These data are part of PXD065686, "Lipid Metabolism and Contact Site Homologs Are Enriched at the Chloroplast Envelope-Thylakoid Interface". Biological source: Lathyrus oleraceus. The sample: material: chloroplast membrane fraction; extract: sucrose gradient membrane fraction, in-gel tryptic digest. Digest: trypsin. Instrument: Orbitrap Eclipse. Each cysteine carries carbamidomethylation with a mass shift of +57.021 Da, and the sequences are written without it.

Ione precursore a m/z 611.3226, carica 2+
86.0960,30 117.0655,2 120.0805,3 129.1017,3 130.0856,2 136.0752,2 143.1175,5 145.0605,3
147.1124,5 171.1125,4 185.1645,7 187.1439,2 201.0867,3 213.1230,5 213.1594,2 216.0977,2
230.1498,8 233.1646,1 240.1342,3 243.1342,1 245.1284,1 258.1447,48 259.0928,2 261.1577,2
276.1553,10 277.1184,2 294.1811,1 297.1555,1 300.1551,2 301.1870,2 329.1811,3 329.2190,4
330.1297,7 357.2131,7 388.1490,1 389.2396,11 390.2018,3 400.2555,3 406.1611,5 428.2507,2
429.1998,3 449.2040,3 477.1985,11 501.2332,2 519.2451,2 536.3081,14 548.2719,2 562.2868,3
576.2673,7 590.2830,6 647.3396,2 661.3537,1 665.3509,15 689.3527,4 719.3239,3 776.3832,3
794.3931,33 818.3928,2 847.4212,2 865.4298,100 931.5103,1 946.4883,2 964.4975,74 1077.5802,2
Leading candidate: SGIVAEEFIEK
Probability: 99%
Chemical formula: C55H88N12O19; Theoretical neutral mass: 1220.6289 Da; Precursor mass error: +1.5 ppm; Backbone bonds with an ion: 9 of 10; Species: Pisum sativum; Observed mass: 1220.631 Da; Residues whose order the peaks leave open: S1-G2
Peak assignments: {"y1 +K": 147.1124, "y2 +E": 276.1553, "y3 +I": 389.2396, "y4 +F": 536.3081, "y5 +E": 665.3509, "y6 +E": 794.3931, "y7 +A": 865.4298, "y8 +V": 964.4975, "y9 +I": 1077.5802, "b2 +SG": 145.0605, "b3 +I": 258.1447, "b4 +V": 357.2131, "b5 +A": 428.2507, "b9": 946.4883, "y1-H2O": 129.1017, "y1-NH3": 130.0856, "y5-H2O": 647.3396, "y6-H2O": 776.3832, "y7-H2O": 847.4212, "b3-H2O": 240.1342, "a2": 117.0655, "a3": 230.1498, "a4": 329.2190, "a5": 400.2555, "int(GI-CO)": 143.1175, "int(GI)": 171.1125, "int(IV-CO)": 185.1645, "int(AE)": 201.0867, "int(IV)": 213.1594, "int(FI-CO)": 233.1646, "int(IE)": 243.1342, "int(EE)": 259.0928, "int(FI)": 261.1577, "int(EF)": 277.1184, "int(VAE)": 300.1551, "int(AEE)": 330.1297, "int(EEF-H2O)": 388.1490, "int(EFI)": 390.2018, "int(EEF)": 406.1611, "int(VAEE)": 429.1998, "int(AEEF)": 477.1985, "int(EEFI)": 519.2451, "imm(L/I)": 86.0960, "imm(F)": 120.0805}